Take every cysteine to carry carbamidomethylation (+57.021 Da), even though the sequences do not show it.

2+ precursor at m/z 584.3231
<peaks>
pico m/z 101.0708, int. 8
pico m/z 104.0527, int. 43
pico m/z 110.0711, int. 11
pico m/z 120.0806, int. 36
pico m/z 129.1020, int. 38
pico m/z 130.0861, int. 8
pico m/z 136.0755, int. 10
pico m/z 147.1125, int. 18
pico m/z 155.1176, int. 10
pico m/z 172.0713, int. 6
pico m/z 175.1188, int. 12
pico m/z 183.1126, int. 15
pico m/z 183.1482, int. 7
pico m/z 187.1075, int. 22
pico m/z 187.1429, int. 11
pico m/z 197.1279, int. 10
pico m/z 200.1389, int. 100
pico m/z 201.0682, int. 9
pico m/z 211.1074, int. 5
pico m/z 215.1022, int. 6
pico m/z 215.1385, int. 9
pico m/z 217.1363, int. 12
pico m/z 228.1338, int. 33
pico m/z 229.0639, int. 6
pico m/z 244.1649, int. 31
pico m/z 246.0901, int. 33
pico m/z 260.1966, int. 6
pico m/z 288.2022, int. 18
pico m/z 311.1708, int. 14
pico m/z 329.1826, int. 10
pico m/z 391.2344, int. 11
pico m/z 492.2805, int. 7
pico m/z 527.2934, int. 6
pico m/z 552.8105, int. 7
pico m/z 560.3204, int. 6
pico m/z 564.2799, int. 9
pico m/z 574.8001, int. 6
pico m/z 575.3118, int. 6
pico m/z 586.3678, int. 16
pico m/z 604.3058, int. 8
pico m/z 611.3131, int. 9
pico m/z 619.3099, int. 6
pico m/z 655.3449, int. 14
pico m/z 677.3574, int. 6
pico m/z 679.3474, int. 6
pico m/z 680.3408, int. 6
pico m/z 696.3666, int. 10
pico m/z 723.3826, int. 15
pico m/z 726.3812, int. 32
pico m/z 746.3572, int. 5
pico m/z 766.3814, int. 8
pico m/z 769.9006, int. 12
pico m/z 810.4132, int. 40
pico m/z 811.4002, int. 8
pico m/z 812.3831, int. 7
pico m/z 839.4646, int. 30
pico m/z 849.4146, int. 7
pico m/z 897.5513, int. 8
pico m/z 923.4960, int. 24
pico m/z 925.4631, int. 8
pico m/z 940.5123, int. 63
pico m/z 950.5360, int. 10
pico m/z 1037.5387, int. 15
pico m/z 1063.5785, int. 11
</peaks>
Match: NLTLAYTFPK - 99%
Formula: C56H86N12O15
Calculated monoisotopic mass: 1166.6336 Da
Precursor error: -1.6 ppm
Matched intensity: 50%
Cleavages seen: 8 of 9
Order taken from the database: N1-L2
Peak assignments: 200.1389 is a2, 940.5123 is y8, 129.1020 is y1-H2O, 120.0806 is immonium F, 228.1338 is b2, 726.3812 is y6, 244.1649 is y2, 839.4646 is y7, 147.1125 is y1, 655.3449 is y5, 311.1708 is b3-H2O, 391.2344 is y3, 187.1429 is LT-CO internal, 197.1279 is LT-H2O internal, 136.0755 is immonium Y, 329.1826 is b3, 215.1385 is LT internal, 130.0861 is y1-NH3, 492.2805 is y4, 575.3118 is prec-H2O^2, 211.1074 is b2-NH3
Probably co-isolated: MNISYNWLK, charge 2, m/z 584.80; its peaks: 246.0901 is b2, 260.1966 is y2, 560.3204 is y4, 723.3826 is y5, 810.4132 is y6, 923.4960 is y7, 1037.5387 is y8

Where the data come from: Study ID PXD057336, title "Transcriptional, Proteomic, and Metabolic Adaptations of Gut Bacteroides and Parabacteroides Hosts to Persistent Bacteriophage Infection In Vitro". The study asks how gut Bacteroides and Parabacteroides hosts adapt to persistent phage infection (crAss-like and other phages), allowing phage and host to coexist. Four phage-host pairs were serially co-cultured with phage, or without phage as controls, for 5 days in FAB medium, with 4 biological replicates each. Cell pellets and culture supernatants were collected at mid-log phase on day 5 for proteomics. The protease used was trypsin. MS instrument: Orbitrap Exploris 480 | fragmentation: HCD.